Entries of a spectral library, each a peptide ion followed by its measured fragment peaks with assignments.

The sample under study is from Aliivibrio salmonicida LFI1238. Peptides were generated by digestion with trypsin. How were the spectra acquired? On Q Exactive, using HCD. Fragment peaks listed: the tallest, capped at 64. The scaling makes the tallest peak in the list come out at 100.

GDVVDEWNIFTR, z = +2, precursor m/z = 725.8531
mz: 101.071, int: 7
mz: 102.055, int: 4 <imm E>
mz: 120.057, int: 3
mz: 120.081, int: 24 <imm F>
mz: 127.050, int: 6
mz: 129.102, int: 15
mz: 130.065, int: 14
mz: 130.086, int: 4
mz: 136.076, int: 42
mz: 143.118, int: 5
mz: 145.061, int: 4 <a2>
mz: 147.113, int: 6
mz: 157.134, int: 4
mz: 158.093, int: 4 <y1-NH3>
mz: 159.092, int: 20 <imm W>
mz: 169.097, int: 6
mz: 169.134, int: 4
mz: 171.149, int: 16 <internal-VV-CO>
mz: 173.056, int: 13 <b2>
mz: 173.129, int: 3
mz: 175.119, int: 27 <y1>
mz: 183.149, int: 4
mz: 185.128, int: 3
mz: 187.108, int: 8 <internal-DV-CO>
mz: 197.128, int: 4
mz: 199.144, int: 7 <internal-VV>
mz: 200.139, int: 4 <internal-NI-CO>
mz: 201.124, int: 3
mz: 215.103, int: 12 <internal-DV>
mz: 226.119, int: 9
mz: 227.103, int: 4
mz: 228.134, int: 4 <internal-NI>
mz: 244.129, int: 20 <a3>
mz: 245.077, int: 6 <internal-DE>
mz: 272.124, int: 100 <b3>
mz: 276.166, int: 19 <y2>
mz: 288.083, int: 4
mz: 291.166, int: 4
mz: 299.139, int: 19
mz: 301.129, int: 6 <internal-WN>
mz: 314.171, int: 7 <internal-DVV>
mz: 325.187, int: 12
mz: 327.134, int: 8
mz: 341.162, int: 4
mz: 343.197, int: 7 <a4>
mz: 344.145, int: 5 <internal-VDE>
mz: 371.192, int: 7 <b4>
mz: 387.150, int: 4
mz: 398.169, int: 3
mz: 406.208, int: 4 <y3-NH3>
mz: 417.126, int: 5
mz: 423.235, int: 37 <y3>
mz: 472.288, int: 7
mz: 516.193, int: 4
mz: 536.319, int: 15 <y4>
mz: 650.362, int: 32 <y5>
mz: 673.365, int: 4
mz: 836.441, int: 43 <y6>
mz: 947.473, int: 4 <y7-H2O>
mz: 965.484, int: 27 <y7>
mz: 1063.493, int: 4 <y8-NH3>
mz: 1080.511, int: 67 <y8>
mz: 1122.632, int: 3
mz: 1179.580, int: 17 <y9>
Confidence: 99%

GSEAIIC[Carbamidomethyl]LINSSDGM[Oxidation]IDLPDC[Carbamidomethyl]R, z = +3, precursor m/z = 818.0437
mz: 175.119, int: 19 <y1>
mz: 185.129, int: 6 <internal-AI>
mz: 197.128, int: 11
mz: 199.108, int: 8
mz: 199.180, int: 8 <internal-II-CO>
mz: 201.087, int: 12 <internal-EA>
mz: 201.123, int: 5 <internal-ID-CO>
mz: 205.064, int: 5 <internal-GM[Oxidation]>
mz: 215.139, int: 14
mz: 217.082, int: 6 <internal-SE>
mz: 225.123, int: 8
mz: 227.103, int: 10
mz: 227.175, int: 5 <internal-II>
mz: 228.134, int: 6 <internal-IN>
mz: 229.118, int: 6 <internal-ID>
mz: 233.129, int: 8
mz: 235.108, int: 10
mz: 242.149, int: 5
mz: 243.108, int: 7
mz: 244.165, int: 10
mz: 246.127, int: 17
mz: 252.109, int: 5
mz: 256.093, int: 17 <b3-H2O>
mz: 274.104, int: 14 <b3>
mz: 274.122, int: 33 <y4 2+>
mz: 288.119, int: 5 <internal-SEA>
mz: 296.197, int: 8
mz: 327.130, int: 11 <b4-H2O>
mz: 335.149, int: 100 <y2>
mz: 340.150, int: 8
mz: 345.140, int: 42 <b4>
mz: 367.233, int: 7
mz: 387.206, int: 20 <internal-IIC[Carbamidomethyl]>
mz: 413.202, int: 11
mz: 430.229, int: 9 <a5>
mz: 440.214, int: 15 <b5-H2O>
mz: 450.176, int: 6 <y3>
mz: 458.224, int: 23 <b5>
mz: 496.276, int: 6
mz: 500.292, int: 5 <internal-IIC[Carbamidomethyl]L>
mz: 530.202, int: 8 <y4-NH3>
mz: 547.229, int: 80 <y4>
mz: 549.229, int: 5
mz: 571.308, int: 6 <b6>
mz: 625.272, int: 7
mz: 638.384, int: 9
mz: 657.403, int: 5
mz: 660.313, int: 55 <y5>
mz: 752.888, int: 6
mz: 753.388, int: 8
mz: 775.339, int: 55 <y6>
mz: 844.428, int: 6 <b8>
mz: 888.423, int: 19 <y7>
mz: 926.978, int: 5
mz: 988.005, int: 6
mz: 1016.577, int: 17
mz: 1028.482, int: 8 <y9-CH4SO>
mz: 1073.566, int: 7
mz: 1074.567, int: 10
mz: 1092.480, int: 6 <y9>
mz: 1137.562, int: 5
mz: 1138.567, int: 10
mz: 1207.501, int: 5 <y10>
mz: 1495.611, int: 5 <y13>
Confidence: 99%

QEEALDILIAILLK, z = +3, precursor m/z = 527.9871
mz: 120.081, int: 17
mz: 129.102, int: 35 <y1-H2O>
mz: 130.086, int: 23 <y1-NH3>
mz: 134.993, int: 4
mz: 136.076, int: 13
mz: 147.113, int: 37 <y1>
mz: 157.134, int: 21 <internal-AL-CO>
mz: 175.119, int: 11
mz: 183.113, int: 4
mz: 185.128, int: 65 <internal-AL>
mz: 199.180, int: 50 <internal-IL-CO>
mz: 201.087, int: 6 <internal-EA>
mz: 201.123, int: 14 <internal-LD-CO>
mz: 212.103, int: 4
mz: 213.087, int: 6
mz: 227.175, int: 38 <internal-IL>
mz: 229.118, int: 15 <internal-LD>
mz: 240.098, int: 10 <b2-H2O>
mz: 241.082, int: 27 <b2-NH3>
mz: 242.150, int: 6
mz: 242.186, int: 5 <y2-H2O>
mz: 253.191, int: 11
mz: 258.108, int: 19 <b2>
mz: 260.197, int: 51 <y2>
mz: 262.154, int: 5
mz: 298.212, int: 96 <internal-LIA>
mz: 298.229, int: 4
mz: 300.155, int: 15 <internal-ALD>
mz: 330.129, int: 10 <internal-EEA>
mz: 340.259, int: 10 <internal-ILI>
mz: 369.140, int: 13 <b3-H2O>
mz: 370.123, int: 27 <b3-NH3>
mz: 373.281, int: 37 <y3>
mz: 383.302, int: 12
mz: 387.151, int: 15 <b3>
mz: 395.155, int: 4
mz: 397.208, int: 4
mz: 411.297, int: 49 <internal-ILIA>
mz: 423.151, int: 4
mz: 429.199, int: 14 <internal-EALD>
mz: 440.177, int: 17 <b4-H2O>
mz: 441.161, int: 48 <b4-NH3>
mz: 458.188, int: 20 <b4>
mz: 486.367, int: 28 <y4>
mz: 500.234, int: 3
mz: 524.381, int: 15
mz: 553.261, int: 6 <b5-H2O>
mz: 554.247, int: 10 <b5-NH3>
mz: 557.402, int: 90 <y5>
mz: 558.238, int: 3
mz: 571.271, int: 12 <b5>
mz: 668.288, int: 51 <b6-H2O>
mz: 669.277, int: 17 <b6-NH3>
mz: 670.485, int: 100 <y6>
mz: 686.298, int: 57 <b6>
mz: 714.992, int: 3
mz: 754.362, int: 4
mz: 781.371, int: 16 <b7-H2O>
mz: 782.362, int: 4 <b7-NH3>
mz: 783.568, int: 26 <y7>
mz: 799.382, int: 25 <b7>
mz: 895.454, int: 4
mz: 991.507, int: 3
mz: 1000.739, int: 4
Confidence: 99%